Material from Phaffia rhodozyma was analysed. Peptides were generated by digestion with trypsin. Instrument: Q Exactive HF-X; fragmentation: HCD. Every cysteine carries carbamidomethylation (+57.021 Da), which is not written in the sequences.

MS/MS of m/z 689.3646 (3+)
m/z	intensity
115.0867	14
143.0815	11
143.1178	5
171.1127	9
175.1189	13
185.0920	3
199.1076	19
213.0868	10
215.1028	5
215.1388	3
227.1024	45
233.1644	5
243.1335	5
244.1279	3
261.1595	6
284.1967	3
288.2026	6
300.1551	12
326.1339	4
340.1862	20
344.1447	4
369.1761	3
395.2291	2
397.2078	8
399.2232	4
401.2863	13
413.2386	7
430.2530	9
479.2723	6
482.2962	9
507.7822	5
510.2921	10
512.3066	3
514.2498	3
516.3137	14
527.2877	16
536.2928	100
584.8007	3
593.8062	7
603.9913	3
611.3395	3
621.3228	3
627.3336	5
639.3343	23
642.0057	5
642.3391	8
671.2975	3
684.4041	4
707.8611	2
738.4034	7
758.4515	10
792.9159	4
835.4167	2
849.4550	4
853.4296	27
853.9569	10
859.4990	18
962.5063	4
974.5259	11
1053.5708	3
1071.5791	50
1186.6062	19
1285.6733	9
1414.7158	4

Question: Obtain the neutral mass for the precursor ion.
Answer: Neutral mass: 2065.072 Da; formula: (m/z − 1.00728) × 3.

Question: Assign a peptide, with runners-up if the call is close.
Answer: AAPELGLEVDPDTK(+114.04)DLLR (0.99)

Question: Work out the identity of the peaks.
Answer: 536.2928 y8^2+, 1071.5791 y8, 227.1024 internal-PE, 639.3343 internal-PELGLE, 340.1862 internal-PEL, 1186.6062 y9, 199.1076 internal-PE-CO, 859.4990 y6, 527.2877 y8-H2O^2+, 516.3137 y4, 115.0867 a2, 175.1189 y1, 401.2863 y3, 300.1551 internal-ELG, 974.5259 y7, 143.0815 b2, 510.2921 internal-PELGL, 758.4515 y5, 213.0868 internal-DP, 430.2530 y6^2+, 171.1127 internal-LG, 1285.6733 y10, 642.3391 y16^3+ iso1, 397.2078 internal-PELG, 593.8062 y9^2+, 413.2386 internal-ELGL, 288.2026 y2, 642.0057 y16^3+, 243.1335 internal-EL, 143.1178 internal-LG-CO, 215.1028 internal-VD, 1414.7158 y11, 849.4550 y14^2+, 399.2232 internal-GLEV, 962.5063 y16^2+, 792.9159 y13^2+, 326.1339 internal-EVD-H2O, 344.1447 internal-EVD, 671.2975 internal-PDTK(+114.04)D, 185.0920 internal-DP-CO, 284.1967 internal-LGL, 1053.5708 y8-H2O, 584.8007 y9-H2O^2+, 215.1388 internal-EL-CO, 369.1761 b4, 707.8611 y11^2+